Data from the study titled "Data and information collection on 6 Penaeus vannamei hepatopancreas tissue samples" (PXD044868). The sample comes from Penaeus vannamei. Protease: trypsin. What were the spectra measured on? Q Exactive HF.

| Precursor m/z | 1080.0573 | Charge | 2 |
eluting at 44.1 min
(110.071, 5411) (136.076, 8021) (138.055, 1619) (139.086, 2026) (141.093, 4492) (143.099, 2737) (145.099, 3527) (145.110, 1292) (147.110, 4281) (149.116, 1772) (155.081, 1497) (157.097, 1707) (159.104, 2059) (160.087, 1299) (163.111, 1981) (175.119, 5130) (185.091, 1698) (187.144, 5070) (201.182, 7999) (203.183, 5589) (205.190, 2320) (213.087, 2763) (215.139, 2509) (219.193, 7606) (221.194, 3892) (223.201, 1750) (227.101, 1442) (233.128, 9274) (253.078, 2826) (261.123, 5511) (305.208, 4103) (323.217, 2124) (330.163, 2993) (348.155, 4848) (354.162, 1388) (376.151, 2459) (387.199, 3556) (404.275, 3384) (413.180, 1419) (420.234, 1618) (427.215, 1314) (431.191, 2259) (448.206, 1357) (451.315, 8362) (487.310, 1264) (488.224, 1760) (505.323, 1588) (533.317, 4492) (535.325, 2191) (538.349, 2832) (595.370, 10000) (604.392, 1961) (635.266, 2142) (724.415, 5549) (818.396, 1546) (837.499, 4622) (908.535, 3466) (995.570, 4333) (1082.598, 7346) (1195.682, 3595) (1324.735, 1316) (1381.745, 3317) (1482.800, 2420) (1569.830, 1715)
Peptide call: TLDPYSTGELSSALEGSK(itraq8) (very strong)
Formula: C86[13C]7H151N22[15N]O35 | Calculated mass: 2158.0948 Da | Precursor error: +2.4 ppm | Bonds covered: 16 of 17 | Source protein: Golgi-associated plant pathogenesis-related protein 1 (C7M84_010544, A0A423T3S5) | Position in protein: 46-63 | Measured neutral mass: 2158.100 Da | Residues whose order the peaks leave open: T1-L2
Assigned peaks:
(110.071, 5411)(none) (136.076, 8021)(immonium Y) (138.055, 1619)(none) (139.086, 2026)(none) (141.093, 4492)(none) (143.099, 2737)(none) (145.099, 3527)(none) (145.110, 1292)(none) (147.110, 4281)(none) (149.116, 1772)(none) (155.081, 1497)(none) (157.097, 1707)(none) (159.104, 2059)(none) (160.087, 1299)(none) (163.111, 1981)(none) (175.119, 5130)(none) (185.091, 1698)(none) (187.144, 5070)(a2) (201.182, 7999)(none) (203.183, 5589)(none) (205.190, 2320)(none) (213.087, 2763)(none) (215.139, 2509)(b2) (219.193, 7606)(none) (221.194, 3892)(none) (223.201, 1750)(none) (227.101, 1442)(none) (233.128, 9274)(none) (253.078, 2826)(none) (261.123, 5511)(none) (305.208, 4103)(none) (323.217, 2124)(none) (330.163, 2993)(b3) (348.155, 4848)(internal PYS) (354.162, 1388)(none) (376.151, 2459)(internal DPY) (387.199, 3556)(none) (404.275, 3384)(none) (413.180, 1419)(none) (420.234, 1618)(none) (427.215, 1314)(b4) (431.191, 2259)(none) (448.206, 1357)(none) (451.315, 8362)(y1) (487.310, 1264)(none) (488.224, 1760)(none) (505.323, 1588)(none) (533.317, 4492)(none) (535.325, 2191)(none) (538.349, 2832)(y2) (595.370, 10000)(y3) (604.392, 1961)(none) (635.266, 2142)(internal PYSTGE) (724.415, 5549)(y4) (818.396, 1546)(none) (837.499, 4622)(y5) (908.535, 3466)(y6) (995.570, 4333)(y7) (1082.598, 7346)(y8) (1195.682, 3595)(y9) (1324.735, 1316)(y10) (1381.745, 3317)(y11) (1482.800, 2420)(y12) (1569.830, 1715)(y13)